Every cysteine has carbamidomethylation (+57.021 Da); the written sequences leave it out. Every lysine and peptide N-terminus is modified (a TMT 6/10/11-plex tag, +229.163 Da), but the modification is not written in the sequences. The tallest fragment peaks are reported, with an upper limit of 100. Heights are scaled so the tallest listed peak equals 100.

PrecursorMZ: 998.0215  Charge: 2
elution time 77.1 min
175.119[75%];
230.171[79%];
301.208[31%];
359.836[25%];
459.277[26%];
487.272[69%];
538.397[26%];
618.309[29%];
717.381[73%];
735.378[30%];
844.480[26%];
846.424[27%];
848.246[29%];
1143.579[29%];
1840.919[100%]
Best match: AGEMVETLTVGGTTMIR
Estimated confidence: fairly confident
Mods: only the fixed ones; Molecular formula: C81[13C]4H148N21[15N]O28S2; Monoisotopic mass: 1994.0379 Da; Error: -4.8 ppm; Source protein: Fatty acid-binding protein 10-A, liver basic (fabp10a, Q9I8L5); Residues: 105-121; Neutral mass: 1994.028 Da; Residues whose order the peaks leave open: G2-E3, T7-V10, G11-I16
Peaks accounted for:
y1 175.119
cleaved tag 230.171
b1 301.208
a3 459.277
b3 487.272
b4 618.309
b5 717.381
y7 735.378
b6 846.424

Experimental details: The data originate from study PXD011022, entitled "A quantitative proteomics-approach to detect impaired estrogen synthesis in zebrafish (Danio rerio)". Origin (species): Danio rerio. Experimental condition: material: liver; time: 21 days exposure. Digestion protease: trypsin. Measurements were performed with Q Exactive as the instrument.